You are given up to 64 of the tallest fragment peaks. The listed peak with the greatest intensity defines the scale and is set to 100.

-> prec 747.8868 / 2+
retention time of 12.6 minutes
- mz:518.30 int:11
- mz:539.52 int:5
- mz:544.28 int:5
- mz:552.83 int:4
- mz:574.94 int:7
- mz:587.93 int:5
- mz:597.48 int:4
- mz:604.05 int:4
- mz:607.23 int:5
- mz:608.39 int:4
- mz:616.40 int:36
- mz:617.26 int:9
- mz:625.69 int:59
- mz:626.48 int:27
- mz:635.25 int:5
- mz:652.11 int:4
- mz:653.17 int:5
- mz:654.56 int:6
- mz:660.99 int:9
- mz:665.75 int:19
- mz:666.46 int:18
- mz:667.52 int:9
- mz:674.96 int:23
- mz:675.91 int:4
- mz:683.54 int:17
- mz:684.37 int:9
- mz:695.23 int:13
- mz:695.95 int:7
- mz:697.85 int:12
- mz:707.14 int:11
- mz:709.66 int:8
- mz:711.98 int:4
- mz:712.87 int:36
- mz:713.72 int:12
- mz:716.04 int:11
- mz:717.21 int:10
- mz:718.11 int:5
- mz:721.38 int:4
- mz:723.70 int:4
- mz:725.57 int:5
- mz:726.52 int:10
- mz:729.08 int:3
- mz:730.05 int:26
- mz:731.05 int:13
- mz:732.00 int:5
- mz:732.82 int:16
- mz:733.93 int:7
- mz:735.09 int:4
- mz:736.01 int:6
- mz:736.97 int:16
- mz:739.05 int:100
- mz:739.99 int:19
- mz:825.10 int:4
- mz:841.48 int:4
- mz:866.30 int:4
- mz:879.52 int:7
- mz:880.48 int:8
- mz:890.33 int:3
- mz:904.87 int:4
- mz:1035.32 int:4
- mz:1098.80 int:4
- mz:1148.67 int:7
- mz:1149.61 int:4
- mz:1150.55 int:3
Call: EDSQRPGAH(+57.02)LTVK, leaning
Neutral mass: 1493.759 Da
Peak labels: 654.56: y5; 725.57: y6; 879.52: y8; 683.54: y12^2; 616.40: b5; 841.48: b8; 1148.67: b10; 518.30: b9^2 or y9^2; 625.69: b11^2 or y11^2; 739.05: precursor-18^2; 617.26: b5 13C; 1149.61: b10 13C

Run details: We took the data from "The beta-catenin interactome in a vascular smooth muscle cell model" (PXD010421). Sample: Rattus norvegicus. Sample details: strain: A10 (ATCC CRL-1476); material: aortic vascular smooth muscle cells; medium: high glucose DMEM with 10% fetal bovine serum; treatment: anti-beta-catenin antibody pull-down; extract: immunoprecipitate eluate. Proteins were cut into peptides with trypsin. Instrument and fragmentation method: LTQ Orbitrap Elite, CID. Fragments were measured at unit resolution, so match them within 0.5 m/z.